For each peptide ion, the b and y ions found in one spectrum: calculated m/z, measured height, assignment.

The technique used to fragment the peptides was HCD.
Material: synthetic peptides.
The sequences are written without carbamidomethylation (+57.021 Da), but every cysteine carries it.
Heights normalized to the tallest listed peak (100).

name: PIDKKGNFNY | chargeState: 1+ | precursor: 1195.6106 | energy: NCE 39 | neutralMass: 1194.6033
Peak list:
* 211.1441  55.0 <b2>
* 296.1241  11.0 <y2>
* 326.1711  100.0 <b3>
* 454.2660  28.0 <b4>
* 582.3610  14.0 <b5>
* 639.3824  16.0 <b6>
* 742.3519  16.0 <y6>
* 753.4254  6.0 <b7>
* 870.4468  6.0 <y7>
* 1014.5367  2.0 <b9>
END

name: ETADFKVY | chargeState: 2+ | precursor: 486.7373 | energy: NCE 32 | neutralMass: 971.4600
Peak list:
* 182.0812  100.0 <y1>
* 231.0975  17.0 <b2>
* 281.1496  22.0 <y2>
* 409.2445  63.0 <y3>
* 417.1616  4.0 <b4>
* 422.2160  3.0 <y7 2+>
* 556.3130  51.0 <y4>
* 671.3399  36.0 <y5>
* 692.3250  2.0 <b6>
* 742.3770  26.0 <y6>
* 791.3934  4.0 <b7>
* 843.4247  4.0 <y7>
END

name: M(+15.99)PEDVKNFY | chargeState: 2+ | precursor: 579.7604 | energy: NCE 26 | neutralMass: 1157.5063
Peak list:
* 182.0812  100.0 <y1>
* 245.0954  59.0 <b2>
* 329.1496  67.0 <y2>
* 374.1380  32.0 <b3>
* 415.6893  7.0 <b7 2+>
* 457.7163  16.0 <y7 2+>
* 489.1650  16.0 <b4>
* 489.2235  91.0 <b8 2+>
* 506.2427  72.0 <y8 2+>
* 588.2334  47.0 <b5>
* 670.3559  41.0 <y5>
* 716.3284  36.0 <b6>
* 785.3828  50.0 <y6>
* 830.3713  36.0 <b7>
* 914.4254  65.0 <y7>
* 977.4397  47.0 <b8>
* 1011.4782  65.0 <y8>
END

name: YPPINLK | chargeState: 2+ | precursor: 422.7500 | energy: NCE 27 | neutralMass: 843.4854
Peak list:
* 147.1128  3.0 <y1>
* 260.1969  1.0 <y2>
* 261.1234  14.0 <b2>
* 292.6920  8.0 <y5 2+>
* 341.2183  76.0 <y6 2+>
* 374.2398  8.0 <y3>
* 487.3239  3.0 <y4>
* 584.3766  100.0 <y5>
* 681.4294  20.0 <y6>
END

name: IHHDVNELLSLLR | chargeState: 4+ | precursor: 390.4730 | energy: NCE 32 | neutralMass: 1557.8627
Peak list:
* 175.1190  32.0 <y1>
* 244.6632  2.0 <y4 2+>
* 251.1503  9.0 <b2>
* 252.1217  4.0 <b4 2+>
* 288.2030  38.0 <y2>
* 301.6559  4.0 <b5 2+>
* 358.6774  28.0 <b6 2+>
* 388.2092  8.0 <b3>
* 401.2871  26.0 <y3>
* 423.1987  38.0 <b7 2+>
* 479.7407  6.0 <b8 2+>
* 488.3191  100.0 <y4>
* 503.2361  15.0 <b4>
* 601.4032  19.0 <y5>
* 602.3045  16.0 <b5>
* 716.3475  17.0 <b6>
* 845.3900  34.0 <b7>
* 958.4741  5.0 <b8>
END

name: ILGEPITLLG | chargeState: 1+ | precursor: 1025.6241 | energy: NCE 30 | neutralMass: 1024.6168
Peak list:
* 189.1234  20.0 <y2>
* 227.1754  56.0 <b2>
* 284.1969  47.0 <b3>
* 302.2074  5.0 <y3>
* 403.2551  14.0 <y4>
* 413.2395  82.0 <b4>
* 510.2922  59.0 <b5>
* 613.3920  100.0 <y6>
* 623.3763  34.0 <b6>
* 724.4240  95.0 <b7>
* 837.5081  57.0 <b8>
* 950.5921  11.0 <b9>
END

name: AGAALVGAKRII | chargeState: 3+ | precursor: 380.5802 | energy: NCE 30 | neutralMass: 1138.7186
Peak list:
* 129.0659  21.0 <b2>
* 200.1030  30.0 <b3>
* 271.1401  1.0 <b4>
* 300.7132  1.0 <y5 2+>
* 329.2239  12.0 <y6 2+>
* 378.7581  34.0 <y7 2+>
* 401.2871  5.0 <y3>
* 435.3002  21.0 <y8 2+>
* 470.8188  23.0 <y9 2+>
* 506.3373  10.0 <y10 2+>
* 529.3820  7.0 <y4>
* 534.8480  25.0 <y11 2+>
* 600.4191  10.0 <y5>
* 657.4406  100.0 <y6>
* 756.5090  54.0 <y7>
* 869.5931  9.0 <y8>
* 940.6302  2.0 <y9>
END

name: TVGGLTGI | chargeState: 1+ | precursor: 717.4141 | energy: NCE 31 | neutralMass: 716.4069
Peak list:
* 132.1019  21.9 <y1>
* 189.1234  19.5 <y2>
* 201.1234  73.2 <b2>
* 258.1448  24.4 <b3>
* 290.1711  100.0 <y3>
* 315.1663  61.0 <b4>
* 428.2504  50.0 <b5>
END

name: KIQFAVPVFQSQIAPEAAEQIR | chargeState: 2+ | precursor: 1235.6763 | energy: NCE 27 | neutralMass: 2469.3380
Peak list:
* 175.1190  4.7 <y1>
* 288.2030  1.6 <y2>
* 370.2449  6.2 <b3>
* 416.2616  4.7 <y3>
* 517.3133  6.2 <b4>
* 545.3042  3.1 <y4>
* 588.3504  18.8 <b5>
* 616.3413  4.7 <y5>
* 687.4188  100.0 <b6>
* 784.4716  1.6 <b7>
* 883.5400  6.2 <b8>
* 892.4705  1.6 <y16 2+>
* 913.4738  32.8 <y8>
* 984.5109  18.8 <y9>
* 1030.6084  4.7 <b9>
* 1097.5950  6.2 <y10>
* 1158.6670  3.1 <b10>
* 1225.6536  4.7 <y11>
* 1312.6855  10.9 <y12>
* 1440.7441  7.8 <y13>
* 1486.8417  6.2 <b13>
* 1557.8788  6.2 <b14>
* 1587.8125  7.8 <y14>
* 1783.9337  65.6 <y16>
* 1883.0022  6.2 <y17>
END

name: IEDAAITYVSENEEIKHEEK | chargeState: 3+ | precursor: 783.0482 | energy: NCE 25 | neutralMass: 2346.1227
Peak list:
* 243.1339  43.0 <b2>
* 276.1554  2.0 <y2>
* 358.1609  17.0 <b3>
* 429.1980  7.0 <b4>
* 500.2351  15.0 <b5>
* 542.2569  3.0 <y4>
* 613.3192  5.0 <b6>
* 686.3230  4.0 <y11 2+>
* 735.8572  9.0 <y12 2+>
* 783.4359  78.0 <y6>
* 817.3889  17.0 <y13 2+>
* 867.9127  40.0 <y14 2+>
* 924.4547  49.0 <y15 2+>
* 959.9733  30.0 <y16 2+>
* 995.4918  15.0 <y17 2+>
* 1036.4945  2.0 <b18 2+>
* 1053.0052  100.0 <y18 2+>
* 1117.5266  32.0 <y19 2+>
* 1284.6067  2.0 <y10>
* 1371.6387  3.0 <y11>
END

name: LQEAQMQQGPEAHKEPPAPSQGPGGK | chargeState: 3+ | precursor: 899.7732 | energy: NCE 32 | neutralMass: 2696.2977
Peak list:
* 147.1128  1.0 <y1>
* 204.1343  2.0 <y2>
* 242.1499  57.0 <b2>
* 261.1557  2.0 <y3>
* 358.2085  19.0 <y4>
* 364.1903  2.0 <y8 2+>
* 371.1925  25.0 <b3>
* 415.2299  23.0 <y5>
* 442.2296  10.0 <b4>
* 448.2352  4.0 <y10 2+>
* 496.7616  24.0 <y11 2+>
* 543.2885  3.0 <y6>
* 570.2882  4.0 <b5>
* 625.3304  4.0 <y13 2+>
* 630.3206  4.0 <y7>
* 693.8599  5.0 <y14 2+>
* 701.3287  4.0 <b6>
* 727.3734  49.0 <y8>
* 729.3784  6.0 <y15 2+>
* 798.4105  7.0 <y9>
* 829.3873  2.0 <b7>
* 842.4261  8.0 <y17 2+>
* 853.4017  3.0 <b15 2+>
* 870.9368  22.0 <y18 2+>
* 895.4632  15.0 <y10>
* 934.9661  5.0 <y19 2+>
* 957.4459  3.0 <b8>
* 992.5160  100.0 <y11>
* 998.9954  7.0 <y20 2+>
* 1064.5156  25.0 <y21 2+>
* 1111.5200  3.0 <b10>
* 1121.5586  16.0 <y12>
* 1128.5449  7.0 <y22 2+>
* 1164.0635  18.0 <y23 2+>
* 1228.5848  23.0 <y24 2+>
* 1249.6536  9.0 <y13>
* 1292.6141  1.0 <y25 2+>
* 1386.7124  6.0 <y14>
* 1457.7495  2.0 <y15>
* 1683.8448  2.0 <y17>
* 1705.7963  1.0 <b15>
* 1740.8663  2.0 <y18>
END

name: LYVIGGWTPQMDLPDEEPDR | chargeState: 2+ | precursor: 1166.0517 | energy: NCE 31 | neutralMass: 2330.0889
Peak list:
* 175.1190  12.0 <y1>
* 277.1547  73.0 <b2>
* 376.2231  45.0 <b3>
* 387.1987  31.0 <y3>
* 489.3072  4.0 <b4>
* 516.2413  15.0 <y4>
* 546.3286  3.0 <b5>
* 603.3501  5.0 <b6>
* 645.2839  25.0 <y5>
* 721.3168  14.0 <y12 2+>
* 760.3108  3.0 <y6>
* 771.8407  3.0 <y13 2+>
* 789.4294  6.0 <b7>
* 857.3635  55.0 <y7>
* 890.4771  12.0 <b8>
* 970.4476  36.0 <y8>
* 1085.4746  14.0 <y9>
* 1216.5150  10.0 <y10>
* 1344.5736  3.0 <y11>
* 1441.6263  100.0 <y12>
* 1542.6741  25.0 <y13>
* 1728.7534  6.0 <y14>
* 1785.7748  8.0 <y15>
* 1842.7963  16.0 <y16>
END

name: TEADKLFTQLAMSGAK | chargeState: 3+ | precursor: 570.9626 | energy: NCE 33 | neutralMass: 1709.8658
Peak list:
* 147.1128  34.0 <y1>
* 218.1499  10.6 <y2>
* 231.0975  100.0 <b2>
* 275.1714  18.1 <y3>
* 302.1347  6.4 <b3>
* 362.2034  42.6 <y4>
* 403.2155  3.2 <y8 2+>
* 417.1616  6.4 <b4>
* 453.7393  6.4 <y9 2+>
* 493.2439  45.8 <y5>
* 517.7613  4.3 <b9 2+>
* 527.2735  3.2 <y10 2+>
* 545.2566  4.3 <b5>
* 564.2810  96.8 <y6>
* 647.8630  16.0 <y12 2+>
* 658.3406  18.1 <b6>
* 677.3651  74.5 <y7>
* 705.3765  11.7 <y13 2+>
* 740.8951  35.1 <y14 2+>
* 805.4236  43.6 <y8>
* 906.4567  37.2 <b8>
* 1034.5153  8.5 <b9>
* 1053.5398  40.4 <y10>
* 1166.6238  17.0 <y11>
END

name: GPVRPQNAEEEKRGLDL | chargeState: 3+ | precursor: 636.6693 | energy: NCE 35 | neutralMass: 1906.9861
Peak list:
* 132.1019  23.0 <y1>
* 155.0815  41.0 <b2>
* 205.6292  2.0 <b4 2+>
* 247.1288  19.0 <y2>
* 254.1499  10.0 <b3>
* 318.1848  16.0 <b6 2+>
* 351.2189  12.0 <y6 2+>
* 375.2063  51.0 <b7 2+>
* 410.2510  47.0 <b4>
* 410.7249  59.0 <b8 2+>
* 415.7402  15.0 <y7 2+>
* 475.2462  12.0 <b9 2+>
* 480.2614  14.0 <y8 2+>
* 507.3038  3.0 <b5>
* 539.7675  6.0 <b10 2+>
* 544.7828  10.0 <y9 2+>
* 573.3355  19.0 <y5>
* 580.3013  17.0 <y10 2+>
* 635.3624  46.0 <b6>
* 637.3228  100.0 <y11 2+>
* 701.4304  39.0 <y6>
* 746.3868  6.0 <b13 2+>
* 749.4053  57.0 <b7>
* 749.8784  15.0 <y13 2+>
* 774.8975  6.0 <b14 2+>
* 820.4424  32.0 <b8>
* 827.9290  15.0 <y14 2+>
* 830.4730  39.0 <y7>
* 877.4632  24.0 <y15 2+>
* 888.9530  22.0 <b16 2+>
* 949.4850  30.0 <b9>
* 959.5156  57.0 <y8>
* 1078.5276  14.0 <b10>
* 1088.5582  36.0 <y9>
* 1159.5953  12.0 <y10>
* 1207.5702  8.0 <b11>
* 1273.6383  6.0 <y11>
* 1498.7496  2.0 <y13>
END